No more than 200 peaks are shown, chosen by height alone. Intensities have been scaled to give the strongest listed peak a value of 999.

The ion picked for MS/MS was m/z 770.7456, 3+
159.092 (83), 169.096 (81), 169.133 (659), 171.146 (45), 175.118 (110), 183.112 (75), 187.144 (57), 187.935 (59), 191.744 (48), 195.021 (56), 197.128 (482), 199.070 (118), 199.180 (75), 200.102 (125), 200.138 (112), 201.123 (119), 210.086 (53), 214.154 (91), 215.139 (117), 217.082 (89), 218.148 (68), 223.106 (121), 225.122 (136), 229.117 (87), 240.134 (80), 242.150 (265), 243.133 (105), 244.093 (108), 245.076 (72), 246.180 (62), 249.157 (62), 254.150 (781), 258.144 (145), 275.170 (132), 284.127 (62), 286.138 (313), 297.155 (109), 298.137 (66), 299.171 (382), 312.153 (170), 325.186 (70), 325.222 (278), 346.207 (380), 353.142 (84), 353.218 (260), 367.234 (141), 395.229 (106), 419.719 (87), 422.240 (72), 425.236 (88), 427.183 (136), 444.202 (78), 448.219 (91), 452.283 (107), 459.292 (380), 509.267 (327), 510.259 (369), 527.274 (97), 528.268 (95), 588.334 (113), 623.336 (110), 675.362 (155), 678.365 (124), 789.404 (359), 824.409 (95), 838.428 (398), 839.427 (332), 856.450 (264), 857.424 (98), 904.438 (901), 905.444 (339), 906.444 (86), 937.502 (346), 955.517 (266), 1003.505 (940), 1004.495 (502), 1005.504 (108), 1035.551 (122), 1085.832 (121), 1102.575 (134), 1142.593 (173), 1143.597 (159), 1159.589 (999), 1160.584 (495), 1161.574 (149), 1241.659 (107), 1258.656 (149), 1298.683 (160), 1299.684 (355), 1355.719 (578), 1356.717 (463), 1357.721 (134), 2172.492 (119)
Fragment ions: 1159.59 = y11, 1003.51 = y9, 904.44 = y8, 254.15 = PVG internal, 169.13 = VP-CO internal, 1355.72 = y13, 1160.58 = y11 iso1, 197.13 = VP internal, 1356.72 = y13 iso1, 838.43 = b8-H2O, 299.17 = b3, 346.21 = y3, 459.29 = y4, 510.26 = b5-NH3, 789.40 = y7, 937.50 = b9-H2O, 905.44 = y8 iso1, 839.43 = b8-H2O iso1, 509.27 = b5-H2O, 286.14 = GID internal, 955.52 = b9, 242.15 = b2, 856.45 = b8, 353.22 = VPVG internal, 675.36 = y6, 1258.66 = y12, 258.14 = y2-NH3, 225.12 = b2-NH3, 1357.72 = y13 iso2, 1102.58 = y10, 275.17 = y2, 200.10 = AQ internal, 678.37 = y13^2, 1035.55 = b10-NH3, 201.12 = ID-CO internal, 199.07 = ES-H2O internal, 215.14 = LE-CO internal, 588.33 = y5, 623.34 = b6-NH3, 452.28 = PVGVV internal, 1241.66 = y12-NH3, 395.23 = b4-NH3, 243.13 = LE internal, 527.27 = b5, 214.15 = a2, 217.08 = ES internal, 229.12 = ID internal, 906.44 = y8 iso2, 444.20 = y8-NH3^2
Proposed peptide: QLGIDLESVPVGVVDNSELAQK 99%
PTMs: none
Monoisotopic mass: 2309.2115 Da
Error: +1.5 ppm
Explained intensity: 74%
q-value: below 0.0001
Protein: Large ribosomal subunit protein mL44 (MEDL_56896, A0A8S3UUI2)
Protein positions: 85-106
Observed mass: 2309.215 Da

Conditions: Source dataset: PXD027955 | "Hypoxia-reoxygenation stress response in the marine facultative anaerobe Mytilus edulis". This one is from Mytilus edulis. Conditions of this sample: material: digestive gland mitochondria; extract: phosphoprotein enrichment; treatment: normoxic control. enzyme=trypsin. Mass spectrometer: Q Exactive.